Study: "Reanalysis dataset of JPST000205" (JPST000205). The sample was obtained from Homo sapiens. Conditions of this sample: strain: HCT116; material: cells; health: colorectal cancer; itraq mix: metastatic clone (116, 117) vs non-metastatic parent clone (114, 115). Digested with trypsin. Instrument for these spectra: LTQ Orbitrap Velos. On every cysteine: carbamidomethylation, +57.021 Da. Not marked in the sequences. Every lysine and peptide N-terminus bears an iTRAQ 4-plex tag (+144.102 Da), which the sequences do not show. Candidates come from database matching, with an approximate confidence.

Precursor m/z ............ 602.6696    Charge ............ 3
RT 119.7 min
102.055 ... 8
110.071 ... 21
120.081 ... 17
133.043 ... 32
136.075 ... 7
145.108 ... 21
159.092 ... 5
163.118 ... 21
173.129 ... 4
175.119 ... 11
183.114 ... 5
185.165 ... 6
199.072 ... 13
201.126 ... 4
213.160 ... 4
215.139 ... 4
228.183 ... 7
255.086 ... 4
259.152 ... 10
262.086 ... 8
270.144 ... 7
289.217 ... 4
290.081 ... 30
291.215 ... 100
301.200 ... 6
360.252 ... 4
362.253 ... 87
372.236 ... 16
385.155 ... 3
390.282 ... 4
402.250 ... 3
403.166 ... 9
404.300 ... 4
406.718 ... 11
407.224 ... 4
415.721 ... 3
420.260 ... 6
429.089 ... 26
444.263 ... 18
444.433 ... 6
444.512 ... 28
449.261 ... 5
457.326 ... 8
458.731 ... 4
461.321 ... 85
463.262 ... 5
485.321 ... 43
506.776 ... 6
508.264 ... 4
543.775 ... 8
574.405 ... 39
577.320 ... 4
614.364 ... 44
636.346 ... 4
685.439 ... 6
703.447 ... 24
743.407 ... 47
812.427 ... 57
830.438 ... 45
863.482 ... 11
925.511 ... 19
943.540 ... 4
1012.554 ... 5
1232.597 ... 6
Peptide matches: {"NILEESLCELVAK": "very strong, 99%"}
Molecular formula: C73[13C]6H136N18[15N]2O25S | Precursor error: +1.2 ppm | Cleavages seen: 12 of 12 | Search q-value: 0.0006 | Order not shown by the fragments: none
Fragment ions: 102.055 -> imm. E | 133.043 -> imm. C(cam) | 145.108 -> whole tag | 185.165 -> internal LV-CO | 213.160 -> internal LV | 259.152 -> b1 | 262.086 -> internal CE-CO | 290.081 -> internal CE | 291.215 -> y1 | 362.253 -> y2 | 372.236 -> b2 | 385.155 -> internal LCE-H2O | 403.166 -> internal LCE | 457.326 -> a3 | 461.321 -> y3 | 485.321 -> b3 | 574.405 -> y4 | 614.364 -> b4 | 685.439 -> y5-H2O | 703.447 -> y5 | 743.407 -> b5 | 812.427 -> b6-H2O | 830.438 -> b6 | 863.482 -> y6 | 925.511 -> b7-H2O | 1232.597 -> b9